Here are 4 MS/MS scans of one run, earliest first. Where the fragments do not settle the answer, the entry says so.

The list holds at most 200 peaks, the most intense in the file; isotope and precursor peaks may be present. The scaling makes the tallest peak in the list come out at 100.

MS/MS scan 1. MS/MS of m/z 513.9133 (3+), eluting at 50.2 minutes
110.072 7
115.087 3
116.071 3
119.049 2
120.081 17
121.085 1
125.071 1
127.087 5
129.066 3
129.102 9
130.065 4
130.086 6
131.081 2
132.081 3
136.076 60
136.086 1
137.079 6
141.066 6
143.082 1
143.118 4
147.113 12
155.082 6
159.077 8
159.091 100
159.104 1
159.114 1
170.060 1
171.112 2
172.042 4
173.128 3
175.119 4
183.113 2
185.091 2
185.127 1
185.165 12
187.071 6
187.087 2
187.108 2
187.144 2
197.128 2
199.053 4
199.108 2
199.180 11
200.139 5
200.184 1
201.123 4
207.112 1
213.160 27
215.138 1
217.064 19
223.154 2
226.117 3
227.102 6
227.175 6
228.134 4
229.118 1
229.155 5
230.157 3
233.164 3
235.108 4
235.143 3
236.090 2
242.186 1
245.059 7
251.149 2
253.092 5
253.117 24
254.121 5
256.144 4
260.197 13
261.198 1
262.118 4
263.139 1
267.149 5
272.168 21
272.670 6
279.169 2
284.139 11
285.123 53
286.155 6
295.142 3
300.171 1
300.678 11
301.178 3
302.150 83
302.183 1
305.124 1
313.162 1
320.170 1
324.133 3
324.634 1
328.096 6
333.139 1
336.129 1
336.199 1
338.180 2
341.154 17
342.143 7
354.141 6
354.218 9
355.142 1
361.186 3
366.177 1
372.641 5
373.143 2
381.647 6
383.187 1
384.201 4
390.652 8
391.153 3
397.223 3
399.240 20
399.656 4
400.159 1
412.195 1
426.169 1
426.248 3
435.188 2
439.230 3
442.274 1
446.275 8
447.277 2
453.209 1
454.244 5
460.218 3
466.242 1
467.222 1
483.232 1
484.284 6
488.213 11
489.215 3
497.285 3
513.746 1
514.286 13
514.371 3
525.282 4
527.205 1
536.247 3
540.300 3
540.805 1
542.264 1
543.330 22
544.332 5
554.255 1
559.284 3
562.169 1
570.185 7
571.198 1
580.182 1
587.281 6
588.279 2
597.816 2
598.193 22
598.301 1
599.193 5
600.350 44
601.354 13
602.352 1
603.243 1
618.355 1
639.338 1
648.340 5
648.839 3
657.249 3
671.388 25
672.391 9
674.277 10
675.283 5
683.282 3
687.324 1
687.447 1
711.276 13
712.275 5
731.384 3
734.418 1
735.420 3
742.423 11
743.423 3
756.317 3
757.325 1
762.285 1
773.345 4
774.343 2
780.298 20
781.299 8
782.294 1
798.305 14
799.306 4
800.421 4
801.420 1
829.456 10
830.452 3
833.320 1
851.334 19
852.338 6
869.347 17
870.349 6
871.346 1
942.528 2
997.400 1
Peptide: C(pyrocam)TTDHISAAGPWLK
Probability correct: 75%
Fragment annotation: [(159.091, "Imm-W"), (600.350, "y5"), (671.388, "y6"), (598.193, "b5"), (543.330, "y4"), (272.168, "y4 2+"), (780.298, "b7-H2O"), (851.334, "b8-H2O"), (217.064, "a2"), (869.347, "b8"), (798.305, "b7"), (711.276, "b6"), (260.197, "y2"), (601.354, "y5 iso1"), (147.113, "y1"), (742.423, "y7"), (300.678, "y5 2+"), (284.139, "int. PW"), (829.456, "y8"), (672.391, "y6 iso1"), (129.102, "y1-H2O"), (390.652, "b7-H2O 2+"), (446.275, "y3"), (159.077, "int. SA"), (781.299, "b7-H2O iso1"), (245.059, "b2"), (110.072, "Imm-H"), (141.066, "int. SA-H2O"), (852.338, "b8-H2O iso1"), (130.086, "y1-NH3"), (272.670, "y4 2+ iso1"), (870.349, "b8 iso1"), (354.141, "int. TDH"), (155.082, "int. GP"), (328.096, "b3-H2O"), (253.092, "int. DH"), (648.340, "y12 2+"), (544.332, "y4 iso1"), (712.275, "b6 iso1"), (127.087, "int. GP-CO"), (454.244, "int. GPWL"), (599.193, "b5 iso1"), (256.144, "int. PW-CO"), (201.123, "int. IS"), (799.306, "b7 iso1"), (399.656, "b7 2+"), (648.839, "y12 2+ iso1"), (115.087, "int. AA-CO"), (129.066, "int. AG"), (743.423, "y7 iso1"), (391.153, "b7-H2O 2+ iso1"), (226.117, "int. AGP"), (173.128, "int. IS-CO"), (397.223, "int. PWL"), (540.300, "y10 2+"), (683.282, "a6"), (301.178, "y5 2+ iso1"), (447.277, "y3 iso1"), (251.149, "int. HI"), (223.154, "int. HI-CO"), (597.816, "y11 2+"), (131.081, "int. SA-CO"), (338.180, "int. HIS"), (183.113, "int. IS-H2O"), (366.177, "int. DHI"), (639.338, "y12-H2O 2+"), (412.195, "int. AGPW"), (242.186, "y2-H2O"), (580.182, "b5-H2O"), (602.352, "y5 iso2"), (143.082, "int. AA"), (997.400, "b10"), (467.222, "int. TDHI"), (261.198, "y2 iso1"), (300.171, "int. WL"), (871.346, "b8 iso2"), (426.169, "b8-H2O 2+"), (466.242, "y13 3+"), (400.159, "b7 2+ iso1"), (320.170, "int. HIS-H2O"), (540.805, "y10 2+ iso1"), (336.199, "y6 2+"), (355.142, "int. TDH iso1"), (453.209, "int. DHIS"), (336.129, "int. TDH-H2O")]

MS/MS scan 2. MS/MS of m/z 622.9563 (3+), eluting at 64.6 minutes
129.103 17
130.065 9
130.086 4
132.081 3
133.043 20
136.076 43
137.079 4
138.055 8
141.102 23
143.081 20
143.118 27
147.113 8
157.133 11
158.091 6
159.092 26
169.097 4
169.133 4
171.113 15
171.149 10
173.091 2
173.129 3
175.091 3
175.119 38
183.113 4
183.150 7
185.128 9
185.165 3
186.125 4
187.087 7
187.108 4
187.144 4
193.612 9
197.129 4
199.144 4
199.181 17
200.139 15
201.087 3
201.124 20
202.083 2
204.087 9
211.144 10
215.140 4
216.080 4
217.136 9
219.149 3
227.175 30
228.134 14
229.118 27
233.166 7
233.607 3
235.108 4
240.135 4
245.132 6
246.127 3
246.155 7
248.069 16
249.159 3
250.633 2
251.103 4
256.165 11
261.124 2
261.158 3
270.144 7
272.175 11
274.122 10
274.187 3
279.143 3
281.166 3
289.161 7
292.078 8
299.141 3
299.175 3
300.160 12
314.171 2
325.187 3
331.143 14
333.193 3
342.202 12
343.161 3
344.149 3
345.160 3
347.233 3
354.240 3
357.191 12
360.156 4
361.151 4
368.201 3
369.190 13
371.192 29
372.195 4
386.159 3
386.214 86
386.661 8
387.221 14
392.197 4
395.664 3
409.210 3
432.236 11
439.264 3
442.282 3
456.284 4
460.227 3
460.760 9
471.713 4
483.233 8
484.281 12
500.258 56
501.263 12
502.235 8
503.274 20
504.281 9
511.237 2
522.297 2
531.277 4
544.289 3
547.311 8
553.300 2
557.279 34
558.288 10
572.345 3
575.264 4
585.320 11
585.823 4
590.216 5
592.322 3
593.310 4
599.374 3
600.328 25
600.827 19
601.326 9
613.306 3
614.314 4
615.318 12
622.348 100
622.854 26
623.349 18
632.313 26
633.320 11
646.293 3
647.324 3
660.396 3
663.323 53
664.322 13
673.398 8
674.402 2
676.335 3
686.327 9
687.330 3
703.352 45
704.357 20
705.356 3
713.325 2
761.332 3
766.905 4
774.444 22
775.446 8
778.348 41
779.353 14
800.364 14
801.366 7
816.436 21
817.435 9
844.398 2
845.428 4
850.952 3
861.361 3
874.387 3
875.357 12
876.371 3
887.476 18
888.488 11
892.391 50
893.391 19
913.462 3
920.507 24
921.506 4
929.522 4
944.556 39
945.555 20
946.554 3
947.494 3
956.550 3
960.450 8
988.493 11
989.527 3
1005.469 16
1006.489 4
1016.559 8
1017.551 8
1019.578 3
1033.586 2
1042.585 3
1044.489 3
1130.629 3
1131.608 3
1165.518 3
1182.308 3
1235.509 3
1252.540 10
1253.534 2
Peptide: VVDFSSWMINEPNNGR as its M+2 isotope
Probability correct: 35%
Alternatives: VVDFSSWMIN(deam)EPNNGR as its M+1 isotope [15%]
Either deamidation, or the instrument picked a heavier isotope.
Fragment annotation for the first candidate: [(175.119, "y1"), (557.279, "y5"), (159.092, "Imm-W"), (800.364, "y7"), (171.149, "a2"), (686.327, "y6"), (801.366, "y7 iso1"), (158.091, "y1-NH3"), (199.144, "b2"), (687.330, "y6 iso1"), (460.227, "y4"), (279.143, "y5 2+"), (1044.489, "y9"), (314.171, "b3")]

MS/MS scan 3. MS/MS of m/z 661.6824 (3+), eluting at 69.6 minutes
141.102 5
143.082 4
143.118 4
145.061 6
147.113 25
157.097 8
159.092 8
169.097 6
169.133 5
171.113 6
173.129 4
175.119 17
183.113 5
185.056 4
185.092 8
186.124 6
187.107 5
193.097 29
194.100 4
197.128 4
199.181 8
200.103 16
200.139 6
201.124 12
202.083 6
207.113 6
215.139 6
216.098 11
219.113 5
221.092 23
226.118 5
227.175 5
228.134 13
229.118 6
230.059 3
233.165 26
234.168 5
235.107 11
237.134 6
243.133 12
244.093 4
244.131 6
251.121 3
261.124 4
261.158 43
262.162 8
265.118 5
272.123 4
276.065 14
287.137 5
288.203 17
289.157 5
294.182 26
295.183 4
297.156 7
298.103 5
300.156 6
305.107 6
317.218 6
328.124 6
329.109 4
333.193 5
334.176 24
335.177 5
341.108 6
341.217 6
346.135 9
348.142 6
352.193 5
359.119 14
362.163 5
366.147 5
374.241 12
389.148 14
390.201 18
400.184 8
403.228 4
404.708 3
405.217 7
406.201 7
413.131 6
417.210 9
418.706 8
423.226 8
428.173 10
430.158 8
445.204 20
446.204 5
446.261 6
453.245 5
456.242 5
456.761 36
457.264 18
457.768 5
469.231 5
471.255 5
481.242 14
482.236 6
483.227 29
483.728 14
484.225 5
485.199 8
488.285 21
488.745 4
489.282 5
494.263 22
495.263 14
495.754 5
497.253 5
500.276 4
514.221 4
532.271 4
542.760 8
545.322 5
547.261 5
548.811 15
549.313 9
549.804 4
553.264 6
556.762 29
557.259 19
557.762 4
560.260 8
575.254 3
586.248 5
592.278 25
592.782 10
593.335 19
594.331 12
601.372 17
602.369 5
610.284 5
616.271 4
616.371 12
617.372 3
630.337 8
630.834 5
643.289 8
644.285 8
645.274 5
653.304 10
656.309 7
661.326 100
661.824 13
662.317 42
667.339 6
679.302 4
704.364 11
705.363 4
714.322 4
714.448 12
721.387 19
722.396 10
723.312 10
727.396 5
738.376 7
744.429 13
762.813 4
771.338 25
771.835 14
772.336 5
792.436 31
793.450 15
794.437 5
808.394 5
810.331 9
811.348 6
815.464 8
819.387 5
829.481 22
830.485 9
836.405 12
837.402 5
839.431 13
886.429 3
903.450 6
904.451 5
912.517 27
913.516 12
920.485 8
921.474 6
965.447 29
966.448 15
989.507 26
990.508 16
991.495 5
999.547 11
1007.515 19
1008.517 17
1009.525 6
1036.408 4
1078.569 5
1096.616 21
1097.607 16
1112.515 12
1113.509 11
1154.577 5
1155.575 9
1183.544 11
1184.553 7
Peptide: GYIFIEYPSPAQAVEAVK as its M+1 isotope
Probability correct: 99%
Chemical formula: C94H140N20O27 | Monoisotopic mass: 1981.0197 Da | Backbone bonds with an ion: 14 of 17 | Source protein: Eukaryotic translation initiation factor 3 subunit B (PSYICH_LOCUS8785, A0A9P0CS34)
Fragment annotation: [(456.761, "y9 2+"), (193.097, "a2"), (912.517, "y9"), (147.113, "y1"), (334.176, "b3"), (221.092, "b2"), (457.264, "y9 2+ iso1"), (390.201, "int. FIE"), (548.811, "y11 2+"), (481.242, "b4"), (744.429, "y7"), (913.516, "y9 iso1"), (616.371, "y6"), (594.331, "b5"), (999.547, "y10"), (549.313, "y11 2+ iso1"), (815.464, "y8"), (630.337, "y12 2+"), (406.201, "int. IEY"), (297.156, "int. PAQ"), (317.218, "y3"), (553.264, "int. FIEY"), (300.156, "int. AVE"), (446.261, "y4"), (630.834, "y12 2+ iso1"), (335.177, "b3 iso1"), (457.768, "y9 2+ iso2"), (727.396, "y7-NH3"), (194.100, "a2 iso1"), (500.276, "y10 2+"), (617.372, "y6 iso1"), (886.429, "b7")]

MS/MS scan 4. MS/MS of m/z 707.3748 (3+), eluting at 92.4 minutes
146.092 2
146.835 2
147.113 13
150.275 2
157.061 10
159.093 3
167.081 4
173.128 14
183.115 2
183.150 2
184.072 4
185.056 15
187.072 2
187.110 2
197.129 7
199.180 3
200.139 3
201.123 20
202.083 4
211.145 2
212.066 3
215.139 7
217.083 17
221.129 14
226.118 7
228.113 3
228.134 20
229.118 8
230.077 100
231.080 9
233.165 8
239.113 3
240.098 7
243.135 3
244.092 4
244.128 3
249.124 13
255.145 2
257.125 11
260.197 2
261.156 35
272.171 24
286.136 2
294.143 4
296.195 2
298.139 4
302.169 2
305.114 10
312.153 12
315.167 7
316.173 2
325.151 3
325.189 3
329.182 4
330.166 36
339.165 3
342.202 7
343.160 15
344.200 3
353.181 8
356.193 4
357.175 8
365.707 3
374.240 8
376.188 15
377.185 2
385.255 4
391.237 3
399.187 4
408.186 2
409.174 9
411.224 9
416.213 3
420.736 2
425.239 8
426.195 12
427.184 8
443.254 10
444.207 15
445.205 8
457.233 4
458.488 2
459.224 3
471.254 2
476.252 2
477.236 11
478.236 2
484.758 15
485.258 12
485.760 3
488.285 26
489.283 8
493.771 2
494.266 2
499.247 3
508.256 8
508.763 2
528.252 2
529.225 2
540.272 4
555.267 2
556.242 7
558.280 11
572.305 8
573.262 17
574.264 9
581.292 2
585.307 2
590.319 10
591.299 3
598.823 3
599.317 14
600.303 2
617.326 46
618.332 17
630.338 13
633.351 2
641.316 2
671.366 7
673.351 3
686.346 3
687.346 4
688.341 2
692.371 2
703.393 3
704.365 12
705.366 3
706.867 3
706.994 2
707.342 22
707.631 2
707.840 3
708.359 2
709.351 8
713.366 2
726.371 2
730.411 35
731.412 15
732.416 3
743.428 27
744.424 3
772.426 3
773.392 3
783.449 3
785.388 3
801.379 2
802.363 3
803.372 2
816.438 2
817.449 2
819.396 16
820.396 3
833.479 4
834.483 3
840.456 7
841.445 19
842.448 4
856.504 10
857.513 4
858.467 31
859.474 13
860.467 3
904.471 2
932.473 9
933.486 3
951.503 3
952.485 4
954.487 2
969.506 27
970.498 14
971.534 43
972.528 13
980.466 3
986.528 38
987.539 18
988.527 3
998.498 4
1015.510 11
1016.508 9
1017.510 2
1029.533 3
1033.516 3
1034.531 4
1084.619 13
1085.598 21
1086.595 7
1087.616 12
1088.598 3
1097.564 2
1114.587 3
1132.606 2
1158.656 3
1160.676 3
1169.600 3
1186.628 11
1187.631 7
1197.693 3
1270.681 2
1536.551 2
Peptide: NN(deam)LTFLDLTVQQIENLNK as its M+2 isotope
Probability correct: 45%
Alternatives: N(deam)NLTFLDLTVQQIENLNK as its M+2 isotope [40%]
Source protein: UTP--glucose-1-phosphate uridylyltransferase (PSYICH_LOCUS2641, A0A9P0CL36)
Fragment annotation for the first candidate: [(230.077, "b2"), (617.326, "y5"), (986.528, "y8"), (330.166, "int. N(deam)LT"), (730.411, "y6"), (261.156, "y2"), (858.467, "y7"), (969.506, "y8-NH3"), (488.285, "y4"), (1085.598, "y9"), (228.134, "int. VQ"), (201.123, "int. TV"), (841.445, "y7-NH3"), (987.539, "y8 iso1"), (573.262, "b5-H2O"), (618.332, "y5 iso1"), (819.396, "b7"), (444.207, "b4"), (343.160, "b3"), (484.758, "y8-H2O 2+"), (731.412, "y6 iso1"), (376.188, "int. FLD"), (173.128, "int. TV-CO"), (599.317, "y5-H2O"), (221.129, "int. TF-CO"), (249.124, "int. TF"), (859.474, "y7 iso1"), (147.113, "y1"), (704.365, "b6"), (312.153, "int. N(deam)LT-H2O"), (426.195, "b4-H2O"), (485.258, "y8-H2O 2+ iso1"), (257.125, "int. QQ"), (477.236, "int. N(deam)LTF"), (1015.510, "b9-H2O"), (443.254, "int. LDLT"), (231.080, "b2 iso1"), (932.473, "b8"), (574.264, "b5-H2O iso1"), (1016.508, "b9-H2O iso1"), (357.175, "int. IEN"), (427.184, "b4-NH3"), (374.240, "y3"), (229.118, "int. N(deam)L"), (342.202, "int. LDL"), (840.456, "y7-H2O"), (197.129, "int. LT-H2O"), (315.167, "a3"), (1086.595, "y9 iso1"), (215.139, "int. LT"), (202.083, "a2"), (842.448, "y7-NH3 iso1"), (687.346, "b6-H2O iso1"), (244.092, "int. EN"), (329.182, "int. TVQ"), (356.193, "int. VQQ"), (244.128, "y2-NH3"), (820.396, "b7 iso1"), (1033.516, "b9"), (325.151, "b3-H2O"), (732.416, "y6 iso2"), (243.135, "int. IE"), (485.760, "y8-H2O 2+ iso2"), (212.066, "b2-H2O"), (365.707, "y6 2+"), (339.165, "int. IEN-H2O"), (705.366, "b6 iso1"), (686.346, "b6-H2O"), (1114.587, "b10-H2O"), (200.139, "int. VQ-CO"), (802.363, "b7-NH3"), (416.213, "a4"), (478.236, "int. N(deam)LTF iso1"), (471.254, "y4-NH3"), (1017.510, "b9-H2O iso2"), (183.115, "int. TV-H2O"), (420.736, "y7-H2O 2+"), (585.307, "y10-NH3 2+"), (600.303, "y5-NH3"), (316.173, "a3 iso1"), (803.372, "b7-NH3 iso1"), (801.379, "b7-H2O"), (493.771, "y8 2+")]

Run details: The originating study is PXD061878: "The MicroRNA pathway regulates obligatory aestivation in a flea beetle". Species of origin: Psylliodes chrysocephalus. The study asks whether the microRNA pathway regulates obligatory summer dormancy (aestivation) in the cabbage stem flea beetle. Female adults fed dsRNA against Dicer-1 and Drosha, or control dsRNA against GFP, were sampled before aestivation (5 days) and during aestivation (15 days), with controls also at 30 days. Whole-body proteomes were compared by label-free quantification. Experimental condition: material: whole body, adult females (pool of 4). Digest: trypsin. For these measurements the instrument was Q Exactive and fragmentation was done by HCD.